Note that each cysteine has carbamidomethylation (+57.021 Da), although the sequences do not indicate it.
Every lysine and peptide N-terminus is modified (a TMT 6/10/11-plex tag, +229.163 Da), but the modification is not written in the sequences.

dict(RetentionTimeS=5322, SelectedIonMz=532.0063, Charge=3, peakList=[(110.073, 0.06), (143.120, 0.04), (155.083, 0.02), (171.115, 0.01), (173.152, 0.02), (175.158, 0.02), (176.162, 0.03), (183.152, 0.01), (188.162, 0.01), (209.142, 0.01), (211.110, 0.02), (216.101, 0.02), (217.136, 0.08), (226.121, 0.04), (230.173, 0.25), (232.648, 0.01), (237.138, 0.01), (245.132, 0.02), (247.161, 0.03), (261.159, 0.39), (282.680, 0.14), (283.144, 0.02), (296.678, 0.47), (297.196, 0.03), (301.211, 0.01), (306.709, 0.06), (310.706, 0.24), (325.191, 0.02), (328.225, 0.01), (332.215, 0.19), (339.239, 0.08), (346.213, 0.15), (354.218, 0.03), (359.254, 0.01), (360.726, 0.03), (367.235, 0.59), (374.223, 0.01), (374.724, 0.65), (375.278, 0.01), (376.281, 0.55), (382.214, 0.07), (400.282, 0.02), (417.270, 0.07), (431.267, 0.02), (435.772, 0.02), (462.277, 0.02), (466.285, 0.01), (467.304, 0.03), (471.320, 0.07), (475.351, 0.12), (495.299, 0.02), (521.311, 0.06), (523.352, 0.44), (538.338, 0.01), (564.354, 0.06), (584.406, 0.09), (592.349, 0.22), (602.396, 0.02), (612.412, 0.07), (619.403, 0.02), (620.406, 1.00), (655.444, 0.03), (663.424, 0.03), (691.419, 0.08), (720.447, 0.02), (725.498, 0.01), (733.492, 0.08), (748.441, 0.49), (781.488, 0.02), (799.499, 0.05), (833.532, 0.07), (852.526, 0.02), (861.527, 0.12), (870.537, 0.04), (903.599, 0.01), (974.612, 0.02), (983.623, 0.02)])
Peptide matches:
1. HPGAVGILPFK, 0.99
Mods: only the fixed ones
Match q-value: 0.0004
Matched peaks: 376.28 y1, 523.35 y2, 620.41 y3, 310.71 y3++, 733.49 y4, 903.60 y6, 367.24 b1, 232.65 b2++, 521.31 b3, 261.16 b3++, 592.35 b4, 296.68 b4++, 691.42 b5, 346.21 b5++, 748.44 b6, 374.72 b6++, 861.53 b7, 431.27 b7++, 974.61 b8, 359.25 y1-NH3, 602.40 y3-H2O, 339.24 a1, 564.35 a4, 663.42 a5, 720.45 a6, 833.53 a7, 143.12 internal-AV-CO, 155.08 internal-PG, 171.12 internal-AV, 217.14 internal-PF-CO, 226.12 internal-PGA, 245.13 internal-PF, 325.19 internal-PGAV, 382.21 internal-PGAVG, 495.30 internal-PGAVGI, 110.07 immonium H, 230.17 tag ion

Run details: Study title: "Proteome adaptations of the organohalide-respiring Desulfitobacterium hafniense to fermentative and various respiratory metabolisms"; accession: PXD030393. In terms of species, the sample is from Desulfitobacterium hafniense DCB-2. The digest was prepared with trypsin. MS instrument: Orbitrap Fusion Lumos | fragmentation: HCD.